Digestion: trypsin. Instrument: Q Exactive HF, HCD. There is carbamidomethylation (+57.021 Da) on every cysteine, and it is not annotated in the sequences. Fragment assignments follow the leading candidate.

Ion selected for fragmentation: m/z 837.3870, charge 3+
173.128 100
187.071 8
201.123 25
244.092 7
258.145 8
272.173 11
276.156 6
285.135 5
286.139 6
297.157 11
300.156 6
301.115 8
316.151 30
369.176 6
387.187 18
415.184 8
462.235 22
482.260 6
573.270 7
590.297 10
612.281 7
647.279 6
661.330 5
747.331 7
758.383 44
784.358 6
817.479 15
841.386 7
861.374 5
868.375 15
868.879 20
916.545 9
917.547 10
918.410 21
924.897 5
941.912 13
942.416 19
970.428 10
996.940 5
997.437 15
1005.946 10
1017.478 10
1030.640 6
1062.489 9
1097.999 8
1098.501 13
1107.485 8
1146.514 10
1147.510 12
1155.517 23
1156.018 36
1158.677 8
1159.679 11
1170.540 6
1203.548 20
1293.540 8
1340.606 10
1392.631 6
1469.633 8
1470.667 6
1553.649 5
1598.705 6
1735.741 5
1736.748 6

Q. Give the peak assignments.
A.
a2 173.13
int. DA 187.07
b2 201.12
y2-H2O 258.15
y2 276.16
int. FH 285.14
int. VDA 286.14
int. PAQ 297.16
int. DAL 300.16
b3 316.15
b4-H2O 369.18
b4 387.19
y3 462.24
b5-H2O 482.26
y4-NH3 573.27
y4 590.30
int. PAQWE 612.28
y5 661.33
b13++ 747.33
y6 758.38
y14++ 868.38
y14++ 13C 868.88
y7 918.41
y15++ 941.91
y15++ 13C 942.42
y16-H2O++ 996.94
y16-NH3++ 997.44
y16++ 1005.95
y8 1017.48
y17++ 1062.49
y18++ 1098.00
y18++ 13C 1098.50
y9 1146.51
y9 13C 1147.51
y19++ 1155.52
y19++ 13C 1156.02
b10 1170.54
y10 1203.55
y11 1340.61
y12 1469.63
y13 1598.71
y14 1735.74
y14 13C 1736.75

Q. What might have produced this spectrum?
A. TVDALQFHEQ[Deamidated]HGEVCPAQWEK
ID confidence: confident, 98%
Other contenders: none